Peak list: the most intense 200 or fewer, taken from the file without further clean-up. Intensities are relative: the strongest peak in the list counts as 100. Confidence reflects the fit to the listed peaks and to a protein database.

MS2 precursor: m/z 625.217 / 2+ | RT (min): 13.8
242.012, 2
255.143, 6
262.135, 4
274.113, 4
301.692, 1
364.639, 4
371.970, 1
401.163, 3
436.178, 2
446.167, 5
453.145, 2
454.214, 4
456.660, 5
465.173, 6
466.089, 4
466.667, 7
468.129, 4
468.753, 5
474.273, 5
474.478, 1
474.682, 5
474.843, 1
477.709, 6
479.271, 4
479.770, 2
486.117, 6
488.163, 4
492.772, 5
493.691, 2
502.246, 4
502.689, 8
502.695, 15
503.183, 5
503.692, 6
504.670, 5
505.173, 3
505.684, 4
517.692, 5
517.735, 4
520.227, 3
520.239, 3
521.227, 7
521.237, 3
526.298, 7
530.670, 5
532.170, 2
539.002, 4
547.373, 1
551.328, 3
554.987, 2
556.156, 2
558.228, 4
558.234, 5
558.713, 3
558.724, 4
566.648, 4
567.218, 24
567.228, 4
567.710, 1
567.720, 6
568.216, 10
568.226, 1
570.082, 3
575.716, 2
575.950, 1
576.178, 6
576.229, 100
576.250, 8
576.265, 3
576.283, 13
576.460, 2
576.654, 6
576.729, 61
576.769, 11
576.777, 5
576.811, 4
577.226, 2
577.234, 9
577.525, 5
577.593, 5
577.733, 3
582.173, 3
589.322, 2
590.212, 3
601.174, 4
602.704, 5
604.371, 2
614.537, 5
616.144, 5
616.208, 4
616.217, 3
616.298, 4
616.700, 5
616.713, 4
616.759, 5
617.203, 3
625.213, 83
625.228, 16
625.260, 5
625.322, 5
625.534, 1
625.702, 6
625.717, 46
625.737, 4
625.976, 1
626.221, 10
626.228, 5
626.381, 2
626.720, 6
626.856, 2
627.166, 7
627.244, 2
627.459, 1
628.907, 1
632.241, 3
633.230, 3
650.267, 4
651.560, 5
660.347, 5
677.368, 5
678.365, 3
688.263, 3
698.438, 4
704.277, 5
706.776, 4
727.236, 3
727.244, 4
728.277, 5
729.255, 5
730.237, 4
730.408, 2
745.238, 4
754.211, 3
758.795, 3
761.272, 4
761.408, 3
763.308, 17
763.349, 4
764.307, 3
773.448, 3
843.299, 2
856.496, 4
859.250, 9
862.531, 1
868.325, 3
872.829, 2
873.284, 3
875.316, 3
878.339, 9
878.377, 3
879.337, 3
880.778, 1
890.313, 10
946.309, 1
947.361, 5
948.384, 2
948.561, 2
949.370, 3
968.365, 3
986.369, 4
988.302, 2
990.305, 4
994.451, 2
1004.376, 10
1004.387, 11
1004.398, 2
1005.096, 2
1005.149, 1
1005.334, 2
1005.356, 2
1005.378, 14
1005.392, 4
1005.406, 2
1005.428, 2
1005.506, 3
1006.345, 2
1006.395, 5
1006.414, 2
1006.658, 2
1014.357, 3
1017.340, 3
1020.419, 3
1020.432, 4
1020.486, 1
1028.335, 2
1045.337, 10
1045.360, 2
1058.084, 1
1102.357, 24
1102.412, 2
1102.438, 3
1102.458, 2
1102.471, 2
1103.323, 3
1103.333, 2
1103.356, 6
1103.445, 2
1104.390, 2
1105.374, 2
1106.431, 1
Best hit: FGS(ph)DNEEEDK, probability 99%
Chemical formula: C47H69N12O26P; Monoisotopic mass: 1248.4184 Da; Matched intensity: 30%; Cleavages seen: 8 of 9; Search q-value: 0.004; Protein: Elongation factor 1-delta (EEF1D, P29692); Taxon: Homo sapiens; Neutral mass: 1248.419 Da; Peptide ends: one end was not made by the enzyme
Fragment ions: int DNEE at 488.163, y9-98^2+ at 502.695, b5-98 at 503.183, y4 at 520.227, prec-98^2+ at 576.229, prec-18^2+ at 616.208, prec-17^2+ at 616.700, prec-17^2+ isotope at 617.203, prec^2+ at 625.213, b7-98 at 761.272, y6 at 763.308, y6 isotope at 764.307, b7 at 859.250, y7 at 878.339, y7 isotope at 879.337, b8-98 at 890.313, y8-98 at 947.361, b8 at 988.302, y9-98 at 1004.376, b9-98 at 1005.334, y8 at 1045.337, y9 at 1102.357, b9 at 1103.323

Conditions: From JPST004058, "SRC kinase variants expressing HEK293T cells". The biological source of the sample is Homo sapiens. Sample details: strain: HEK293T; material: cell lysate; extract: TiO2 phosphopeptide enrichment. Digestion was done with trypsin.